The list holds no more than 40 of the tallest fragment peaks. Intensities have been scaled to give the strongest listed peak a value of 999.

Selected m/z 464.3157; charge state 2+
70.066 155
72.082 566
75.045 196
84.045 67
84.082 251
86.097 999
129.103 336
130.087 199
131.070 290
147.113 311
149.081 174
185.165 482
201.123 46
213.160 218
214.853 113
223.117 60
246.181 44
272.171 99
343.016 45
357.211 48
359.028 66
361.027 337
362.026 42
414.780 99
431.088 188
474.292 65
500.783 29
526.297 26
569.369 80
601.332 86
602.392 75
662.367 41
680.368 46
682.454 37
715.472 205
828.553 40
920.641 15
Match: VLLKDLVK, almost certain, 99%
Mods: none; Precursor error: +0.4 ppm; Bond coverage: 7 of 7; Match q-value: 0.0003; Protein match: Small ribosomal subunit protein eS1 (RPS3A, O97313); Measured neutral mass: 926.617 Da; Order not fixed by the main ion series: none
Peak assignments: {"immonium V": 72.082, "immonium K-NH3": 84.082, "immonium L/I": 86.097, "y1-H2O": 129.103, "y1-NH3": 130.087, "y1": 147.113, "a2": 185.165, "b2": 213.160, "y2": 246.181, "int(LKD)": 357.211, "y7²⁺": 414.780, "y4": 474.292, "b5": 569.369, "y5": 602.392, "b6": 682.454, "y6": 715.472, "y7": 828.553}

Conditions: The sample derives from Plasmodium falciparum 3D7. Sample conditions: strain: 3D7. Enzyme: trypsin. Spectra were acquired by HCD fragmentation; the instrument was Q Exactive HF-X.